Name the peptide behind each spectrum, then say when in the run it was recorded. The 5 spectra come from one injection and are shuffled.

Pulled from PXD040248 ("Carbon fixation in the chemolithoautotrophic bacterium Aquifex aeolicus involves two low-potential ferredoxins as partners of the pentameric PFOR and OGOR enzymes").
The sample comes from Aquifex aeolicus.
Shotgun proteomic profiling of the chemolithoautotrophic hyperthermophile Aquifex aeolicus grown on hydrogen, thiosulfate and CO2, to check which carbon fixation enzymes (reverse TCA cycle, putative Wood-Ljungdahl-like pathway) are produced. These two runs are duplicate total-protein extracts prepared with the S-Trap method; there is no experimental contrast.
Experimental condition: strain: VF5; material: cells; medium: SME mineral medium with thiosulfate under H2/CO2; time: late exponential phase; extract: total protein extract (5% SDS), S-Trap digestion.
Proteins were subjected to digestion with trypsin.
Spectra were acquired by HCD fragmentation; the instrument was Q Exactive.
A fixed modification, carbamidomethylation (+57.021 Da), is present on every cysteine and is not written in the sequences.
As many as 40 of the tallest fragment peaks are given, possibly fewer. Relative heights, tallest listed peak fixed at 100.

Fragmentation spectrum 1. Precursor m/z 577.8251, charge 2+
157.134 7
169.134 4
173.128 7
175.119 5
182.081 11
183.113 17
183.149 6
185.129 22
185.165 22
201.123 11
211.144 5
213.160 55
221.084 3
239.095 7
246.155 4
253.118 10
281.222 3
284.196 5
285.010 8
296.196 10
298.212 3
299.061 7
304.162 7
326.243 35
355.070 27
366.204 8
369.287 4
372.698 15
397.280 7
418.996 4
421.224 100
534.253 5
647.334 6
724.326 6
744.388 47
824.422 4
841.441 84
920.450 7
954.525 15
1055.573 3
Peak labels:
173.128 a2
175.119 y1
183.113 b2-H2O
183.149 internal LP-CO
201.123 b2
211.144 internal LP
296.196 b3-H2O
304.162 y2
372.698 y6++
421.224 y7++
534.253 y4
647.334 y5
744.388 y6
824.422 y7-NH3
841.441 y7
954.525 y8
1055.573 y9
Likeliest peptide: VTLPPLTEER
Posterior probability: 99%
Retention time: 84.6 min

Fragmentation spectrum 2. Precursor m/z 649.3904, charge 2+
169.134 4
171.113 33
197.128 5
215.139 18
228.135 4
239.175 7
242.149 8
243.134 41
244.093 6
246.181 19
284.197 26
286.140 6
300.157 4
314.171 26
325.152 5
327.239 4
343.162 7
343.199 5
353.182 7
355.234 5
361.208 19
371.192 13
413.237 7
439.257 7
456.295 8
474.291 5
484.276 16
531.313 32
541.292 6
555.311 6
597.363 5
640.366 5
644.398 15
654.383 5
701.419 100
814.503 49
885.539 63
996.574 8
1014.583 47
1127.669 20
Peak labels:
171.113 b2
215.139 internal LE-CO
228.135 internal GLG
242.149 internal ALG
243.134 internal LE
246.181 y2
284.197 b3
286.140 internal GID
314.171 internal LEA
343.199 y3-H2O
355.234 internal ALGL
361.208 y3
371.192 internal EALG
413.237 b4
474.291 y4
484.276 b5
531.313 y5
597.363 b6
644.398 y6
654.383 b7
701.419 y7
814.503 y8
885.539 y9
996.574 y10-H2O
1014.583 y10
1127.669 y11
Likeliest peptide: GILEALGLGIDVK
Posterior probability: 99%
Retention time: 140.7 min

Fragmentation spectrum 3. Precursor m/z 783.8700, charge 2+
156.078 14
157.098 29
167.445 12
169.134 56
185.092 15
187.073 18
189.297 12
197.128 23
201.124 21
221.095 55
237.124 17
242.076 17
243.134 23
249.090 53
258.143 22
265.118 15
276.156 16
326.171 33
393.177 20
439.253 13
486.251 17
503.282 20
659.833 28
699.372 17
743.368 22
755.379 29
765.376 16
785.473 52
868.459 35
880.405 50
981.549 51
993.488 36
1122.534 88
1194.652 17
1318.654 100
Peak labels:
169.134 internal PV-CO
185.092 b2-CH4SO
197.128 internal PV
221.095 a2
243.134 internal EL
249.090 b2
258.143 y2-H2O
276.156 y2
326.171 internal PVE
439.253 internal PVEL
486.251 y4-NH3
503.282 y4
659.833 y11++
765.376 y6
880.405 y7
993.488 y8
1122.534 y9
1318.654 y11
Likeliest peptide: M(+15.99)TPVELDFDQVEK
Posterior probability: 99%
Probable co-eluting peptide: DSGLNVIIGLHEGSR, charge 2, m/z 783.91; its peaks: b7 699.372, y7 755.379, y8 868.459, y9 981.549, y11 1194.652
Retention time: 107.2 min

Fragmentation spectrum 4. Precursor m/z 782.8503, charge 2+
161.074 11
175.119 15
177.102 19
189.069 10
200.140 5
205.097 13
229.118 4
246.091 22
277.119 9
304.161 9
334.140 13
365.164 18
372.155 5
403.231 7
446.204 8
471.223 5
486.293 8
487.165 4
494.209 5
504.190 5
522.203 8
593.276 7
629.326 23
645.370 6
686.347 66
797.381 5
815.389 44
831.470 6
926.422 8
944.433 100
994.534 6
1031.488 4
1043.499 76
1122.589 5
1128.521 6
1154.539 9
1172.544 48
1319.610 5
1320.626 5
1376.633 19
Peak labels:
161.074 a2
175.119 y1
177.102 internal GF-CO
189.069 b2
205.097 internal GF
229.118 internal EV
246.091 b3
277.119 internal FE
304.161 y2
334.140 internal GFE
403.231 y3
494.209 a5
504.190 b5-H2O
522.203 b5
629.326 y5
686.347 y6
797.381 y7-H2O
815.389 y7
926.422 y8-H2O
944.433 y8
1043.499 y9
1154.539 y10-H2O
1172.544 y10
1319.610 y11
1376.633 y12
Likeliest peptide: GMGFEVEEGPEVER
Posterior probability: 99%
Probable co-eluting peptide: ELAQQYSVGVLNSR, charge 2, m/z 782.41; its peaks: y6 645.370, y8 831.470, y9 994.534, y10 1122.589
Retention time: 95.6 min

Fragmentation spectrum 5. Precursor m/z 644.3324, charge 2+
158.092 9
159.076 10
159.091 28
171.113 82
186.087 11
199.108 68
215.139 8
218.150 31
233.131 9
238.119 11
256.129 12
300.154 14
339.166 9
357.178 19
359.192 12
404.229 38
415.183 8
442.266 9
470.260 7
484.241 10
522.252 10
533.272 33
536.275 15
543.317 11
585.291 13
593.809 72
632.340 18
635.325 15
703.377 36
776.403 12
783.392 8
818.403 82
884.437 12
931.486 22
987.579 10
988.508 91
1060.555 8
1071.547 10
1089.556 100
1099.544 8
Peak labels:
159.076 internal TG
159.091 imm. W
171.113 a2
199.108 b2
218.150 y2
238.119 internal PTG-H2O
256.129 internal PTG
300.154 b3
339.166 b4-H2O
357.178 b4
404.229 y3
415.183 internal DAVE
442.266 a5
470.260 b5
484.241 internal PTGLD
533.272 y4
536.275 y10-H2O++
585.291 b6
593.809 y11++
632.340 y5
635.325 precursor-H2O++
703.377 y6
818.403 y7
884.437 b9
931.486 y8
988.508 y9
1071.547 y10-H2O
1089.556 y10
Likeliest peptide: TPTGLDAVEWAK
Posterior probability: 99%
Retention time: 101.7 min